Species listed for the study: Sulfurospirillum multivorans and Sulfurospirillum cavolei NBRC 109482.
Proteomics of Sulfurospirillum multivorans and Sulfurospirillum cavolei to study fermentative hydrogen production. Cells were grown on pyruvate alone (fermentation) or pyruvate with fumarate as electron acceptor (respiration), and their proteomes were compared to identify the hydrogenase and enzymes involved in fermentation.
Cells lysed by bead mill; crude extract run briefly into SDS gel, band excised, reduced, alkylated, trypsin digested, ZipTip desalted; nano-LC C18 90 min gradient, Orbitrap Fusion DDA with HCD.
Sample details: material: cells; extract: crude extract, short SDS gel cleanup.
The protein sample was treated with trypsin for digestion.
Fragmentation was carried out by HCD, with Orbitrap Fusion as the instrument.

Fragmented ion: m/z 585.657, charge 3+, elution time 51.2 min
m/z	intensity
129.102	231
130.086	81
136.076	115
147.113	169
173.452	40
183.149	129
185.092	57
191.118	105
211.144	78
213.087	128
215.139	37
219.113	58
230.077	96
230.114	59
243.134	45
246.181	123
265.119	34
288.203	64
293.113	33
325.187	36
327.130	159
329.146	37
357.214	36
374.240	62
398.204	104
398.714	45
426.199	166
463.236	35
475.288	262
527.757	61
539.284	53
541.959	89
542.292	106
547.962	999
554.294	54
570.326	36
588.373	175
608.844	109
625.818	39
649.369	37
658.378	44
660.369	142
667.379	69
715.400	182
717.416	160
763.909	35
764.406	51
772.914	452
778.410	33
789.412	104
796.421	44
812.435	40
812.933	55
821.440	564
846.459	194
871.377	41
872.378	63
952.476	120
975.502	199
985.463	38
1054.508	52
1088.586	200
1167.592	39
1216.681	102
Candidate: LPDNVKLEEEITQVK
Confidence: secure, 99%
Modified residues: none; Calculated monoisotopic mass: 1753.9462 Da; Taxon: Sulfurospirillum multivorans; Precursor neutral mass: 1753.949 Da; Stretches of unproven order: none
Assignments: y1-H2O at 129.102, y1-NH3 at 130.086, y1 at 147.113, a2 at 183.149, internal PD-CO at 185.092, b2 at 211.144, internal PD at 213.087, internal IT at 215.139, internal DN at 230.077, internal TQ at 230.114, internal LE at 243.134, y2 at 246.181, b6-H2O++ at 325.187, internal PDN at 327.130, internal DNV at 329.146, y3-NH3 at 357.214, y3 at 374.240, internal PDNV at 426.199, y4 at 475.288, b5 at 539.284, y14+++ at 547.962, internal PDNVK at 554.294, y5 at 588.373, y10++ at 608.844, b6-H2O at 649.369, y11++ at 658.378, b6 at 667.379, y12++ at 715.400, y6 at 717.416, y13-H2O++ at 763.909, y13-NH3++ at 764.406, y13++ at 772.914, b14-NH3++ at 796.421, y14-H2O++ at 812.435, y14-NH3++ at 812.933, y14++ at 821.440, y7 at 846.459, y8 at 975.502, y9 at 1088.586, b10 at 1167.592, y10 at 1216.681